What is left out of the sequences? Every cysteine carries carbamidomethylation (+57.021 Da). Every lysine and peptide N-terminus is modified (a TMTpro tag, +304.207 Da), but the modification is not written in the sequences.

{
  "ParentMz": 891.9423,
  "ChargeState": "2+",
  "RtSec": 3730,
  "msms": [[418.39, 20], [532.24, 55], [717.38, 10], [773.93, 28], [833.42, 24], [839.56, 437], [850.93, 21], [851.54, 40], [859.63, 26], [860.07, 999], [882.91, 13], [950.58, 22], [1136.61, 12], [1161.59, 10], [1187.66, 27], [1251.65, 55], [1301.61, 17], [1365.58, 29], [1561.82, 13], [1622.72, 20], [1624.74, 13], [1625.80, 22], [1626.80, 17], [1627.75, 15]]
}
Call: LGM[+15.9949]TQVWDENNR
Certainty: probable, 90%
Modifications: oxidation on M3
Molecular formula: C69[13C]7H120N20[15N]2O25S
Calculated monoisotopic mass: 1781.8691 Da
Error: +0.5 ppm
Explained peaks:
y(4): 532.24
y(9): 1161.59
y(11) +GM[+15.9949]: 1365.58
b(1) +L: 418.39
b(5): 851.54
b(6) +V: 950.58
b(7) +W: 1136.61
b(8) +D: 1251.65

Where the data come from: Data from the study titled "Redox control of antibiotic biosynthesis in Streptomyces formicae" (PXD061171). This one is from Streptomyces formicae. Recorded for this sample: material: whole-cell biomass; medium: SFM agar; time: 5 days growth. Peptides were generated by digestion with trypsin. Instrument: Orbitrap Eclipse, CID. Fragments were measured at unit resolution, so match them within 0.5 m/z.